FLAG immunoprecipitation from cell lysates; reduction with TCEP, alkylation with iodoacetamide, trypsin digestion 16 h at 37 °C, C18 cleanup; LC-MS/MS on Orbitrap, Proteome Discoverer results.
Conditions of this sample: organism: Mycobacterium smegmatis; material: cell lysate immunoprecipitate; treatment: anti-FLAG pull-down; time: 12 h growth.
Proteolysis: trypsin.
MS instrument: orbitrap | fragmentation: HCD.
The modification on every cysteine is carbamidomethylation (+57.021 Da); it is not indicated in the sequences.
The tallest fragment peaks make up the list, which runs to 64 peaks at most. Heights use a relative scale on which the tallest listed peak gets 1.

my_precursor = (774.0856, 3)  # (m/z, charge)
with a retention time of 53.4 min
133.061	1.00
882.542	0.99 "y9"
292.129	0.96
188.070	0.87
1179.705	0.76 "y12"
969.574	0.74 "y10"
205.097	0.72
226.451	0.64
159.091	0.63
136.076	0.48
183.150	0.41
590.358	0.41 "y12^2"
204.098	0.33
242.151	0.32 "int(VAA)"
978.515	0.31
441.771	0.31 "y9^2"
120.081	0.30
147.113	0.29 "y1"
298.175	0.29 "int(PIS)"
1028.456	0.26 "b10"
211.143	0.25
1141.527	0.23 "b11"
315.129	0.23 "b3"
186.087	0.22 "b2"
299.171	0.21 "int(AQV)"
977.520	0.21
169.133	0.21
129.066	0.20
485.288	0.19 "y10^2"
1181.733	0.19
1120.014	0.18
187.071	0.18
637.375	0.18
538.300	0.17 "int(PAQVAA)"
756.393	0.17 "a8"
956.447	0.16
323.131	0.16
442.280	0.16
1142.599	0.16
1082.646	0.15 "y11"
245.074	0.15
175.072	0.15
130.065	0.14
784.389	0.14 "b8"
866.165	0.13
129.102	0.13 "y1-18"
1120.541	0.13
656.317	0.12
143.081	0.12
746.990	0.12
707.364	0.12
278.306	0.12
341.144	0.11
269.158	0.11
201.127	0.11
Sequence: ANEAGVELDELPISPAQVAAVVK
Probability: 0.90
Modifications: none | Mass error: +1.2 ppm | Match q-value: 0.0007